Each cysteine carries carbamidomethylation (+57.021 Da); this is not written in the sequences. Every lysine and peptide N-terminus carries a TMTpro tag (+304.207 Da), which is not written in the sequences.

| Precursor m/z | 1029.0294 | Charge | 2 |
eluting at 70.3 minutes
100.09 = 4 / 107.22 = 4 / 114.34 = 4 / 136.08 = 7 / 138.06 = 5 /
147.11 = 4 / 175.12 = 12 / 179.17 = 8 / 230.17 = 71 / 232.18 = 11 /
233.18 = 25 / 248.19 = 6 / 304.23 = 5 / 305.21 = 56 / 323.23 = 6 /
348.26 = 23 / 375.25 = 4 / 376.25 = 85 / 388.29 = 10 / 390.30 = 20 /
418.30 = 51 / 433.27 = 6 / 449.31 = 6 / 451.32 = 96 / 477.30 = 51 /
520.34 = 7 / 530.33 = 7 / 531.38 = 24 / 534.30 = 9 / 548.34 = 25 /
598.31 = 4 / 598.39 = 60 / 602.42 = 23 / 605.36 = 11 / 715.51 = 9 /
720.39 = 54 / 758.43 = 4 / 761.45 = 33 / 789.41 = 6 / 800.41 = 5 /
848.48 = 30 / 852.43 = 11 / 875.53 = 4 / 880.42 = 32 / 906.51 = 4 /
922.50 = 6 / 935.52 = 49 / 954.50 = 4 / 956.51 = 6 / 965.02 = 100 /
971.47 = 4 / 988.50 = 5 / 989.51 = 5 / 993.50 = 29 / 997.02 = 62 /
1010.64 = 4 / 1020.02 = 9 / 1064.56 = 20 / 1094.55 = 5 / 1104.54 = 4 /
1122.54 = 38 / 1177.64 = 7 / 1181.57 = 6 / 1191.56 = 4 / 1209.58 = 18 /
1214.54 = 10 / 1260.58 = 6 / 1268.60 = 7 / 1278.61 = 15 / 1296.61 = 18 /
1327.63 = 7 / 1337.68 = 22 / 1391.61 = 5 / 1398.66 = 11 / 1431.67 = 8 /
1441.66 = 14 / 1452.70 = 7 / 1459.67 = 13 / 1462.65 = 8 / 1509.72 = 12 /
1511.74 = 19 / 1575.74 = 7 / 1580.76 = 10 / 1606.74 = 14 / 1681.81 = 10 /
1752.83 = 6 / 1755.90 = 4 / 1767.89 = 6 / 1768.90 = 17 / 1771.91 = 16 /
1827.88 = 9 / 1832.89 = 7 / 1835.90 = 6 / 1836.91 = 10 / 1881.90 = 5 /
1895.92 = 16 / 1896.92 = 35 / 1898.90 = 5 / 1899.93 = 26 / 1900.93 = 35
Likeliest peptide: ATAGDCLESSYFK (prob. 99%)
PTMs: only the fixed ones
Mass error: +0.5 ppm
Protein: Cyclin-dependent kinase 10 (CDK10, Q15131)
Position in protein: 312-324
Taxon: Homo sapiens
Neutral mass: 2056.044 Da
Annotated peaks:
- y1 +K, 451.32
- y2 +F, 598.39
- y3 +Y, 761.45
- y4 +S, 848.48
- y5 +S, 935.52
- y6 +E, 1064.56
- y7 +L, 1177.64
- y8 +C, 1337.68
- y9 +D, 1452.70
- y10 +G, 1509.72
- y11 +A, 1580.76
- y12 +T, 1681.81
- b1 +A, 376.25
- b2 +T, 477.30
- b3 +A, 548.34
- b4 +G, 605.36
- b5 +D, 720.39
- b6 +C, 880.42
- b7 +L, 993.50
- b8 +E, 1122.54
- b9 +S, 1209.58
- b10 +S, 1296.61
- b11 +Y, 1459.67
- b12 +F, 1606.74
- b3-H2O, 530.33
- b9-H2O, 1191.56
- b10-H2O, 1278.61
- b11-H2O, 1441.66
- a1, 348.26
- a2, 449.31
- a3, 520.34
- a6, 852.43
- a8, 1094.55
- a9, 1181.57
- a11, 1431.67
- precursor-H2O 2+, 1020.02
- immonium Y, 136.08
- intact tag, 305.21

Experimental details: Sample conditions: organism: Homo sapiens; influenza A virus; strain: A549; material: cells; fraction: F14. Proteolysis: trypsin. The spectra were recorded with HCD fragmentation.